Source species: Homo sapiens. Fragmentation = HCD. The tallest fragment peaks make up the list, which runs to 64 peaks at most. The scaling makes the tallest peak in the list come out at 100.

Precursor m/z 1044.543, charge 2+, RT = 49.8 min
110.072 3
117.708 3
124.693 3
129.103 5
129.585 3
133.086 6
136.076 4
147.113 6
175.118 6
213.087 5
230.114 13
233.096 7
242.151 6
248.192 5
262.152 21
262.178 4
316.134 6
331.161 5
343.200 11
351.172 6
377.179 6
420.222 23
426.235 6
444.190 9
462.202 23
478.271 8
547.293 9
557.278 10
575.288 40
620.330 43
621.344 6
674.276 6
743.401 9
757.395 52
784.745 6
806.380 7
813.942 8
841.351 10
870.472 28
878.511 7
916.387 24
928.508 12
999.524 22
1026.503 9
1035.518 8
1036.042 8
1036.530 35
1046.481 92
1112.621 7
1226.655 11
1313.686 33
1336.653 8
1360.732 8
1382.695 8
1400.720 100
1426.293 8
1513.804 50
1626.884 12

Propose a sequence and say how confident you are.
- MTTQLISSNLELHSLSTGR, probability 99%

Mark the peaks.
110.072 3 immonium H
117.708 3 unassigned
124.693 3 unassigned
129.103 5 unassigned
129.585 3 unassigned
133.086 6 unassigned
136.076 4 unassigned
147.113 6 unassigned
175.118 6 y1
213.087 5 unassigned
230.114 13 internal TQ
233.096 7 b2
242.151 6 internal QL
248.192 5 unassigned
262.152 21 unassigned
262.178 4 unassigned
316.134 6 b3-H2O
331.161 5 internal TTQ
343.200 11 internal TQL
351.172 6 unassigned
377.179 6 unassigned
420.222 23 y4
426.235 6 unassigned
444.190 9 b4-H2O
462.202 23 b4
478.271 8 unassigned
547.293 9 a5
557.278 10 b5-H2O
575.288 40 b5
620.330 43 y6
621.344 6 unassigned
674.276 6 unassigned
743.401 9 unassigned
757.395 52 y7
784.745 6 unassigned
806.380 7 unassigned
813.942 8 y15++
841.351 10 unassigned
870.472 28 y8
878.511 7 unassigned
916.387 24 unassigned
928.508 12 y17++
999.524 22 y9
1026.503 9 unassigned
1035.518 8 unassigned
1036.042 8 p-NH3++
1036.530 35 unassigned
1046.481 92 unassigned
1112.621 7 y10
1226.655 11 y11
1313.686 33 y12
1336.653 8 unassigned
1360.732 8 unassigned
1382.695 8 y13-H2O
1400.720 100 y13
1426.293 8 unassigned
1513.804 50 y14
1626.884 12 y15

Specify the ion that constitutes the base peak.
The peak at m/z 1400.720 is y13: the last 13 residues (SSNLELHSLSTGR), charge 1+.

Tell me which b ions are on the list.
b2, b4 and b5.

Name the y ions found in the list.
y1, y4, y6, y7, y8, y9, y10, y11, y12, y13, y14, y15 and y17.

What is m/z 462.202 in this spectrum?
m/z 462.202 is labelled b4, which refers to the first 4 residues (MTTQ), charge 1+.